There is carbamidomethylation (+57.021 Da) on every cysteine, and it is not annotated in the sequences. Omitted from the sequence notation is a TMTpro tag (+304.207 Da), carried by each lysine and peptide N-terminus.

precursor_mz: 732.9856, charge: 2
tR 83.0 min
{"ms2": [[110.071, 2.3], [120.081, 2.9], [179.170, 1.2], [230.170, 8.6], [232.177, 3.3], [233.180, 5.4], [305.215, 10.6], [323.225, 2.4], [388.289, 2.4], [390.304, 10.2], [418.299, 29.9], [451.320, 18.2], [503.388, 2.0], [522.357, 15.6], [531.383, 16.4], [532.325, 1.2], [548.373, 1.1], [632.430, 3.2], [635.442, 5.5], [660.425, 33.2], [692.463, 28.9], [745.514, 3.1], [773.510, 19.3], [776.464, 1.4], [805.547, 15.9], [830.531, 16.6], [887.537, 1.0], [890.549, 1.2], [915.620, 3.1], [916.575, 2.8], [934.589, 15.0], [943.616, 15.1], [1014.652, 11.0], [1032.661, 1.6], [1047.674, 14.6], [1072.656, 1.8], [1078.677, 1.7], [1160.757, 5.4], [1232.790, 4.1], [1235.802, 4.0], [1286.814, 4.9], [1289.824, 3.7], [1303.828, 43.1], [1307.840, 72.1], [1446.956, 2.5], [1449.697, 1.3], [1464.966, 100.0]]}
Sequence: LIEIGLAK 0.99
Mods: only the fixed ones
Chemical formula: C56[13C]14H123N11[15N]4O17
Precursor error: -0.4 ppm
Intensity explained: 68%
Bond coverage: 7 of 7
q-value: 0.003
Protein match: Eukaryotic translation initiation factor 1 (Eif1, A0ABK0KVZ2)
Measured neutral mass: 1463.957 Da
Identified fragments: y1 = 451.320, y2 = 522.357, y3 = 635.442, y4 = 692.463, y5 = 805.547, y6 = 934.589, y7 = 1047.674, b1 = 418.299, b2 = 531.383, b3 = 660.425, b4 = 773.510, b5 = 830.531, b6 = 943.616, b7 = 1014.652, y6-H2O = 916.575, a1 = 390.304, a2 = 503.388, a3 = 632.430, a4 = 745.514, a6 = 915.620, prec = 1464.966, intact tag = 305.215

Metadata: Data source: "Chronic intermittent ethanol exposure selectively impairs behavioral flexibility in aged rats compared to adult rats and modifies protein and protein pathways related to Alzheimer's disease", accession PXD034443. The sample originates from Rattus norvegicus. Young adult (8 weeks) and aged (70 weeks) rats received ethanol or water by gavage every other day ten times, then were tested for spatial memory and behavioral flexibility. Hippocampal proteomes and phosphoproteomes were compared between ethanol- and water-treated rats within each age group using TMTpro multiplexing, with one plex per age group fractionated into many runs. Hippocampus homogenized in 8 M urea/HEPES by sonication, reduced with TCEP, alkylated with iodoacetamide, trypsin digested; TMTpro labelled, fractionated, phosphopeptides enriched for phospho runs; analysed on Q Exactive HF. Conditions of this sample: material: hippocampus; time: aged (70 weeks old at start); tmt mix: ethanol gavage and water gavage rats; fraction: 5. For digestion, trypsin was used. Instrument used: Q Exactive HF.